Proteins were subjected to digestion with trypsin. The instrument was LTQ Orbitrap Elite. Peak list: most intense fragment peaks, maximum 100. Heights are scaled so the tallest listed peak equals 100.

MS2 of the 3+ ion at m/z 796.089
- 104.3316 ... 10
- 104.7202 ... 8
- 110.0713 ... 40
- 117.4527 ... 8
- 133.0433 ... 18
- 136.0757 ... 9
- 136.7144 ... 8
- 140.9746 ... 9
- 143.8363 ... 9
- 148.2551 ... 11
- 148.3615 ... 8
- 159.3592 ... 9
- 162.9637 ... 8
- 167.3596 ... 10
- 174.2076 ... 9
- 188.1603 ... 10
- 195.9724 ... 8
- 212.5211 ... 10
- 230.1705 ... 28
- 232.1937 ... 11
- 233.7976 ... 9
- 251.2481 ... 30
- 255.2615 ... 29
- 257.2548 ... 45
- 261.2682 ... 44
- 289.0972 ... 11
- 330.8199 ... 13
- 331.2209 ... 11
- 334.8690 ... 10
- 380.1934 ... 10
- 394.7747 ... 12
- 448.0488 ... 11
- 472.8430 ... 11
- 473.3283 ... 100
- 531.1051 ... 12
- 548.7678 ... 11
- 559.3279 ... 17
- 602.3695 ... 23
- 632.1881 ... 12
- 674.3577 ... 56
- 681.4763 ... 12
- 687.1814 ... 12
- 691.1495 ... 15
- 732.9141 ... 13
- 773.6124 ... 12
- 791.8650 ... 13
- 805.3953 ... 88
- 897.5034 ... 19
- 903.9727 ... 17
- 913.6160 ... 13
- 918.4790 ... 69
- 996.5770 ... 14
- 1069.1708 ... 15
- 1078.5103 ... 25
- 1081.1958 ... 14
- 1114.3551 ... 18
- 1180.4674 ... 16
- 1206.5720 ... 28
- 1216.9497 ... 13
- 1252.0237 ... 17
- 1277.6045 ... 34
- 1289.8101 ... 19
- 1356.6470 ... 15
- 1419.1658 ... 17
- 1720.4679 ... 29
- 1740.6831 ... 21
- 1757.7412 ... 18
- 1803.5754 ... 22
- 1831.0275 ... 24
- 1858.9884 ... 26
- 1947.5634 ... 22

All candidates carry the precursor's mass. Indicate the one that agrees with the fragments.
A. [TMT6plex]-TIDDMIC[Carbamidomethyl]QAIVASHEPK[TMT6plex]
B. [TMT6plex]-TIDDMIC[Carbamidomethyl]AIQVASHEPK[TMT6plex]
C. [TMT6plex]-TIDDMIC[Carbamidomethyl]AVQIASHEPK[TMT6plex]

Option A.

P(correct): 0.99
Assignments: 110.0713 is Imm-H, 133.0433 is Imm-C(cam), 230.1705 is tag ion, 331.2209 is b1, 473.3283 is y2, 559.3279 is b3, 602.3695 is y3, 674.3577 is b4, 805.3953 is b5, 897.5034 is y6, 918.4790 is b6, 996.5770 is y7, 1078.5103 is b7, 1206.5720 is b8, 1277.6045 is b9